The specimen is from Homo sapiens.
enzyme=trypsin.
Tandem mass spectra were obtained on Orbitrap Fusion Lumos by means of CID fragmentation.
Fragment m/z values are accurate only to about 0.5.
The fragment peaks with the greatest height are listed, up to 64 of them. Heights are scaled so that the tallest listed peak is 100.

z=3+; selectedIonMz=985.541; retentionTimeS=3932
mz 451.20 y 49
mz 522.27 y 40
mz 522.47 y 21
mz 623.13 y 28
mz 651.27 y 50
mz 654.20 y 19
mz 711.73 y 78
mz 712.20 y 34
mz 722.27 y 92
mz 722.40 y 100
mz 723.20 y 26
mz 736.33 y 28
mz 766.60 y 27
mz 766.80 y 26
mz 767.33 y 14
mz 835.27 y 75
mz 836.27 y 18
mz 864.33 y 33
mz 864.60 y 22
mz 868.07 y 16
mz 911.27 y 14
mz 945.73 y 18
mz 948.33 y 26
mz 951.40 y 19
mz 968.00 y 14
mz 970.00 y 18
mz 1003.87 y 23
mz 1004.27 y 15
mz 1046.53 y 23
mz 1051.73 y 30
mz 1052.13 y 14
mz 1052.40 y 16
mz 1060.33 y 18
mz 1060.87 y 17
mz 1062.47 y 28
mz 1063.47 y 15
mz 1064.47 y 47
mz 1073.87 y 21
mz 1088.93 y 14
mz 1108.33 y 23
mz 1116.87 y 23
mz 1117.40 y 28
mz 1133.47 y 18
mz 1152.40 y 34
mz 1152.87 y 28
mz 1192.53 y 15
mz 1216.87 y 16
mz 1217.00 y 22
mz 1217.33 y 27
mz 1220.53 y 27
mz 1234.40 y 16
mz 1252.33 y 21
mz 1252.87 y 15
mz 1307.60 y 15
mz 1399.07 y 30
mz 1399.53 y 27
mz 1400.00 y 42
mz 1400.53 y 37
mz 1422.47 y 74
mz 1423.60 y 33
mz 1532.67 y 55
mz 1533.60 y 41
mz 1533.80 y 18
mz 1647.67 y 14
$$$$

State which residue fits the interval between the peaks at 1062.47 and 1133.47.
Here the gap is 71.00, a match for alanine (A) with its residue mass of 71.04.

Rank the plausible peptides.
#1 NGFIQSLK(+304.21)DDPSQSANLLAEAK(+304.21), probability 0.99

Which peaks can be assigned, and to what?
y1+ 451.20, y2+ 522.27, y3+ 651.27, b9++ 654.20, b10++ 711.73, y4+ 722.40, y12++ 766.80, y5+ 835.27, y5+ iso1 836.27, b13++ 868.07, b14++ 911.27, y6+ 948.33, b16++ 1003.87, b17++ 1060.33, y7+ 1062.47, y7+ iso1 1063.47, y15-H2O++ 1088.93, b18++ 1117.40, y8+ 1133.47, b19++ 1152.40, b8+ 1192.53, b20++ 1217.33, y9+ 1220.53, b9+ 1307.60, b10+ 1422.47, b10+ iso1 1423.60, y12+ 1532.67, y12+ iso1 1533.60, y13+ 1647.67

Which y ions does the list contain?
y1, y2, y3, y4, y5, y6, y7, y8, y9, y12 and y13.

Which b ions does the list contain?
b8, b9, b10, b13, b14, b16, b17, b18, b19 and b20.